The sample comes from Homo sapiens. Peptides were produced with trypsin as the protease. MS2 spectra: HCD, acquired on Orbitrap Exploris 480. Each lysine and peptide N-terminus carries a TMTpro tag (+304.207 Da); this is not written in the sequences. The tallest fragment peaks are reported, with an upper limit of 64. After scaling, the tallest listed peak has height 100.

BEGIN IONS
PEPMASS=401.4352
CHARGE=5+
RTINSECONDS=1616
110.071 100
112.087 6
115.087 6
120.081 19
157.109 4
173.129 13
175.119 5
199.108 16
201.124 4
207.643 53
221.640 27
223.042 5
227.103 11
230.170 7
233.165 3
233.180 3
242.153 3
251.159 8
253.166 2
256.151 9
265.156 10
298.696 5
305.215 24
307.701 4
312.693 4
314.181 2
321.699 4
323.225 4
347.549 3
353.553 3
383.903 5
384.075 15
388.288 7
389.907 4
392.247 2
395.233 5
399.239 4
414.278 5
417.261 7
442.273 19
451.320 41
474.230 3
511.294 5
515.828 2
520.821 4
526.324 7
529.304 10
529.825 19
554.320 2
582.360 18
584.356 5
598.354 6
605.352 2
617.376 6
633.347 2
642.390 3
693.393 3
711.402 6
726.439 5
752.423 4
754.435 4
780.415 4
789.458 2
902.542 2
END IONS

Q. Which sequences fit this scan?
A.
#1 HSLFIRHPEMK - almost certain, 99%

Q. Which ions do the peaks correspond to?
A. 451.320 (y(1)), 582.360 (y(2)), 711.402 (y(3)), 442.273 (b(1)), 221.640 (b(1)^2), 529.304 (b(2)), 265.156 (b(2)^2), 642.390 (b(3)), 321.699 (b(3)^2), 789.458 (b(4)), 395.233 (b(4)^2), 902.542 (b(5)), 529.825 (b(6)^2), 353.553 (b(6)^3), 598.354 (b(7)^2), 399.239 (b(7)^3), 693.393 (y(3)-18), 511.294 (b(2)-18), 256.151 (b(2)-18^2), 312.693 (b(3)-18^2), 520.821 (b(6)-18^2), 414.278 (a(1)), 173.129 (int SL-28), 199.108 (int PE-28), 201.124 (int SL), 227.103 (int PE), 417.261 (int FIR), 554.320 (int FIRH), 110.071 (immonium H), 112.087 (immonium R-17), 120.081 (immonium F), 305.215 (whole tag)

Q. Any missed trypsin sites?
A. 1, located after R6.

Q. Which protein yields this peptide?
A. Protein CREG1 (CREG1, O75629), residues 169 to 179.